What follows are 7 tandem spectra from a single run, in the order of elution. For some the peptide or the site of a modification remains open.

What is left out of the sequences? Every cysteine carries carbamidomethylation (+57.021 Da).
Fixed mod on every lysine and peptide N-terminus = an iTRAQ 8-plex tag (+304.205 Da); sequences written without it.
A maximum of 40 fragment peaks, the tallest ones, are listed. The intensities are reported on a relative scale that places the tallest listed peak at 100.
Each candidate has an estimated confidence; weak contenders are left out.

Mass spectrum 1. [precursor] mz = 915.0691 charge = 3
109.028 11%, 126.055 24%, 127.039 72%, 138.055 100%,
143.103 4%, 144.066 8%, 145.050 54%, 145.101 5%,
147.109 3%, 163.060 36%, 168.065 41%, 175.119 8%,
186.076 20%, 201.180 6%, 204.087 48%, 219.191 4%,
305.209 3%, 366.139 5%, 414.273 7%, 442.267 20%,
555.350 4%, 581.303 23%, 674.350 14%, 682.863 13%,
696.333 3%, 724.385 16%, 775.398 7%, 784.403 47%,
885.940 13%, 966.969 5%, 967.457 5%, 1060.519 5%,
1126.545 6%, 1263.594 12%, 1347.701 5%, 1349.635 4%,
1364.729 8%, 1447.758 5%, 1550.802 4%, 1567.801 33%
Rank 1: HLN[Glycan:HexNAc2Hex6]DTFSAR
P(correct): 0.90
Chemical formula: C104[13C]7H179N20[15N]O58
Precursor mass error: -1.9 ppm
Share of listed intensity explained: 57%
Matched peaks:
m/z 138.055: HexNAc fragment
m/z 144.066: HexNAc fragment
m/z 168.065: HexNAc-2H2O
m/z 175.119: y1
m/z 186.076: HexNAc-H2O
m/z 204.087: HexNAc
m/z 366.139: HexHexNAc
m/z 414.273: a1
m/z 442.267: b1
m/z 555.350: b2
m/z 581.303: y5
m/z 682.863: Y0^2+
m/z 696.333: y6
m/z 784.403: Y1^2+
m/z 885.940: Y2^2+
m/z 966.969: Y3^2+
m/z 1364.729: Y0
m/z 1567.801: Y1

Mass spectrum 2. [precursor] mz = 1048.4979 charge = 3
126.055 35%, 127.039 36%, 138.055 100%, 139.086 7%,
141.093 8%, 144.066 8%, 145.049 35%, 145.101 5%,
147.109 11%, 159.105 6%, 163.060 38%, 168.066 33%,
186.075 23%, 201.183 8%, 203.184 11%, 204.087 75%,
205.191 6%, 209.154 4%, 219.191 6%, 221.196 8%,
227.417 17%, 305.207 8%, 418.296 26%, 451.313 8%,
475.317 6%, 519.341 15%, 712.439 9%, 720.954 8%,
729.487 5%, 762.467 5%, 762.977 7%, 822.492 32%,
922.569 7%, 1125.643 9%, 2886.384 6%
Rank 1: LTPLFN[Glycan:HexNAc2Hex8]K
P(correct): 0.90
Chemical formula: C118[13C]14H219N17[15N]2O66
Precursor mass error: -1.8 ppm
Share of listed intensity explained: 55%
Matched peaks:
m/z 138.055: HexNAc fragment
m/z 144.066: HexNAc fragment
m/z 168.066: HexNAc-2H2O
m/z 186.075: HexNAc-H2O
m/z 204.087: HexNAc
m/z 418.296: b1
m/z 451.313: y1
m/z 519.341: b2
m/z 712.439: y3
m/z 720.954: Y0^2+
m/z 729.487: b4
m/z 822.492: Y1^2+
m/z 922.569: y5

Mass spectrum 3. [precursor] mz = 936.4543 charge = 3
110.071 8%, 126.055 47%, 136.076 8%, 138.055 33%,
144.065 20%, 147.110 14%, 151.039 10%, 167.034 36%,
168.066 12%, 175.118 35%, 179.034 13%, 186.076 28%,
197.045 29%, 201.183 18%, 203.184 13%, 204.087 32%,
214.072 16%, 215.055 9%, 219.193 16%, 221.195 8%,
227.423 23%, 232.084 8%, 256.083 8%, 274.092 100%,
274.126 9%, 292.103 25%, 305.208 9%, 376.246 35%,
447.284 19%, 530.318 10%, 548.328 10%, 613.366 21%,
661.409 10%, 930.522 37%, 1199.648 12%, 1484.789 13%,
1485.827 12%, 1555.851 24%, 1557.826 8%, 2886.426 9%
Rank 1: AATLSTQAAQPLLDR with O-linked sugar of composition HexNAc1Hex1NeuAc2 (+947.323 Da); the site is not settled
P(correct): 0.90
Matched peaks:
m/z 138.055: HexNAc fragment
m/z 144.065: HexNAc fragment
m/z 168.066: HexNAc-2H2O
m/z 175.118: y1
m/z 186.076: HexNAc-H2O
m/z 204.087: HexNAc
m/z 274.092: NeuAc-H2O
m/z 292.103: NeuAc
m/z 305.208: whole tag
m/z 376.246: b1
m/z 447.284: b2
m/z 530.318: b3-18
m/z 548.328: b3
m/z 613.366: y5
m/z 661.409: b4
m/z 930.522: Y0^2+
m/z 1199.648: y11
m/z 1484.789: y14

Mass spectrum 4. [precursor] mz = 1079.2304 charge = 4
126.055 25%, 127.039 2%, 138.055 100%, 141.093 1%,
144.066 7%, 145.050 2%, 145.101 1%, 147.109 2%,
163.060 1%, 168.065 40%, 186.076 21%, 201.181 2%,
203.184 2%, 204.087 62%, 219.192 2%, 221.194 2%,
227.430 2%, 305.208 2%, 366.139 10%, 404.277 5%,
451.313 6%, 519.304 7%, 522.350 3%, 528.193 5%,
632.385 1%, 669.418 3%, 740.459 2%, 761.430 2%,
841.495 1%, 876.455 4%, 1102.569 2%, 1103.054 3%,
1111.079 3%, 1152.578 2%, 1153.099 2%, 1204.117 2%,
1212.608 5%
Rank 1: VDLEDFENNTAFAK plus an N-glycan near 2093 Da; its composition is open
P(correct): 0.90
Matched peaks:
m/z 138.055: HexNAc fragment
m/z 144.066: HexNAc fragment
m/z 168.065: HexNAc-2H2O
m/z 186.076: HexNAc-H2O
m/z 204.087: HexNAc
m/z 305.208: whole tag
m/z 366.139: HexHexNAc
m/z 404.277: b1
m/z 451.313: y1
m/z 519.304: b2
m/z 522.350: y2
m/z 528.193: Hex2HexNAc
m/z 632.385: b3
m/z 669.418: y3
m/z 740.459: y4
m/z 761.430: b4
m/z 841.495: y5
m/z 876.455: b5
m/z 1111.079: Y0^2+
m/z 1152.578: b7
m/z 1212.608: Y1^2+

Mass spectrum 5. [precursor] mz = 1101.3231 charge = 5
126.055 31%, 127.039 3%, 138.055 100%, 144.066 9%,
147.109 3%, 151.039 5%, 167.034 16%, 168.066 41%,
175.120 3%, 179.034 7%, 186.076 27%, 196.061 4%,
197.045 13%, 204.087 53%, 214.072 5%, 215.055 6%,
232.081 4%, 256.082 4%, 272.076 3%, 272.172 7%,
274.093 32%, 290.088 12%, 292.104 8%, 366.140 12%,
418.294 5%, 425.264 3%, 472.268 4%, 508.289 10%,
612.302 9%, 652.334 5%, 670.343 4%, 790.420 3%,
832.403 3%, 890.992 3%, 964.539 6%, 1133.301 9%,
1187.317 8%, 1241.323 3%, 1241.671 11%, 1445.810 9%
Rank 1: not identified

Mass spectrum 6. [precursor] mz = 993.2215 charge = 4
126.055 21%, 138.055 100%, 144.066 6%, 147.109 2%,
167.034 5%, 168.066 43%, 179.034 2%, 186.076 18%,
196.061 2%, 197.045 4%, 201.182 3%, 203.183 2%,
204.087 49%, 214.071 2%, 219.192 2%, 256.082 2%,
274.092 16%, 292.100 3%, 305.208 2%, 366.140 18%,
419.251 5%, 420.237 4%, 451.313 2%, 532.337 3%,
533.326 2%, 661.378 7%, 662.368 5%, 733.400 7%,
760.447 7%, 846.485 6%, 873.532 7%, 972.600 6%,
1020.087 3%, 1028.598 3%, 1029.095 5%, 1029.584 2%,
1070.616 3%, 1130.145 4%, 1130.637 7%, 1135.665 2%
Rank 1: NLEVIVYQVEN[Glycan:HexNAc4Hex5NeuAc1]K
P(correct): 0.90
Chemical formula: C152[13C]14H273N27[15N]2O80
Precursor mass error: -0.7 ppm
Share of listed intensity explained: 80%
Matched peaks:
m/z 138.055: HexNAc fragment
m/z 144.066: HexNAc fragment
m/z 168.066: HexNAc-2H2O
m/z 186.076: HexNAc-H2O
m/z 204.087: HexNAc
m/z 274.092: NeuAc-H2O
m/z 292.100: NeuAc
m/z 366.140: HexHexNAc
m/z 419.251: b1
m/z 451.313: y1
m/z 532.337: b2
m/z 661.378: b3
m/z 760.447: b4
m/z 873.532: b5
m/z 972.600: b6
m/z 1028.598: Y0^2+
m/z 1029.095: Y0^2+ 13C
m/z 1130.145: Y1^2+
m/z 1130.637: Y1^2+ 13C
m/z 1135.665: b7

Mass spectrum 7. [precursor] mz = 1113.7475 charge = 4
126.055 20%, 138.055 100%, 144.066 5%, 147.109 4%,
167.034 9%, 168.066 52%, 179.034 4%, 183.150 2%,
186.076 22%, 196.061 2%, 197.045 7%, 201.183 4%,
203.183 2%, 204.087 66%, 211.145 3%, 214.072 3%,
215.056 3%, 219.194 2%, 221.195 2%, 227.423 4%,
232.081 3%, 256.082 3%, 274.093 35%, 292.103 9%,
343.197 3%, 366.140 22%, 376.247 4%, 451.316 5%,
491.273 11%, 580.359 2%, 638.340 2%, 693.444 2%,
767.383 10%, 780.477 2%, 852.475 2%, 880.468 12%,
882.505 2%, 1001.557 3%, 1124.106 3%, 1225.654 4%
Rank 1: ADFELPQN[Glycan:HexNAc4Hex5NeuAc2]FTSLEK
P(correct): 0.90
Chemical formula: C172[13C]14H295N29[15N]2O92
Precursor mass error: -3.6 ppm
Share of listed intensity explained: 82%
Matched peaks:
m/z 138.055: HexNAc fragment
m/z 144.066: HexNAc fragment
m/z 168.066: HexNAc-2H2O
m/z 183.150: internal-LP-28
m/z 186.076: HexNAc-H2O
m/z 204.087: HexNAc
m/z 211.145: internal-LP
m/z 274.093: NeuAc-H2O
m/z 292.103: NeuAc
m/z 366.140: HexHexNAc
m/z 376.247: b1
m/z 451.316: y1
m/z 491.273: b2
m/z 580.359: y2
m/z 638.340: b3
m/z 693.444: y3
m/z 767.383: b4
m/z 780.477: y4
m/z 852.475: a5
m/z 880.468: b5
m/z 1124.106: Y0^2+
m/z 1225.654: Y1^2+

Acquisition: Organism of origin: Capra hircus. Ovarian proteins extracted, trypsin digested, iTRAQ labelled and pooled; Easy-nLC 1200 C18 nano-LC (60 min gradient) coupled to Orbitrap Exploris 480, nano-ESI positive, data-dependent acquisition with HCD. Conditions of this sample: strain: Anhui white goat; material: ovary; itraq mix: prepubertal and pubertal ovaries. The digesting enzyme was trypsin.